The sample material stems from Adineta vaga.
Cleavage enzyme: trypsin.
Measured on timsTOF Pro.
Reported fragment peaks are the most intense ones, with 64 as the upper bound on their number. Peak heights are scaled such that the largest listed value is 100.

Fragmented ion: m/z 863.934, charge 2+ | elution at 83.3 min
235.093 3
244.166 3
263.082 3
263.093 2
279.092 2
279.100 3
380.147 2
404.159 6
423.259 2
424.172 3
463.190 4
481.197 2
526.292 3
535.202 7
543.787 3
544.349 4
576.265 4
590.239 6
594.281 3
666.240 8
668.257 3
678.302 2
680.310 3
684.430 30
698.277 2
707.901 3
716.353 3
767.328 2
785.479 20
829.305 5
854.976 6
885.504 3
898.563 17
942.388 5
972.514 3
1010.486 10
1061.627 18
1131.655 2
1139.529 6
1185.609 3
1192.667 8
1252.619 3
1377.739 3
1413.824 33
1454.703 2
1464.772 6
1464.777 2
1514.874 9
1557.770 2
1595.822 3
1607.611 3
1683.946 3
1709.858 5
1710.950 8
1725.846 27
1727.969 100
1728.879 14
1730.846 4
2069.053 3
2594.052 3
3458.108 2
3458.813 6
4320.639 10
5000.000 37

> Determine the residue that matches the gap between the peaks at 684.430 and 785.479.
The gap comes to 101.049. The residue that fits is threonine (T), residue mass 101.048.

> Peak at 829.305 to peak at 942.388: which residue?
gap=113.083; residue=leucine or isoleucine (L/I); residue mass=113.084

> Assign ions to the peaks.
684.43 y6, 785.48 y7 +T, 898.56 y8 +L, 1061.63 y9 +Y, 1192.67 y10 +M, 1377.74 y12 +GQ, 1464.78 y13 +S, 1595.82 y14 +M, 535.20 b5, 666.24 b6 +M, 829.31 b7 +Y, 942.39 b8 +L, 235.09 a2, 404.16 internal MSGQ

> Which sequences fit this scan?
MMSGQMYLTPLDVLK
Certainty: firm, 99%

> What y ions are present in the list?
y6, y7, y8, y9, y10, y12, y13 and y14.

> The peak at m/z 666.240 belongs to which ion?
The ion at m/z 666.240 is b6, corresponding to the first 6 residues (MMSGQM), charge 1+.

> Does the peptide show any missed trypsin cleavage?
There are none.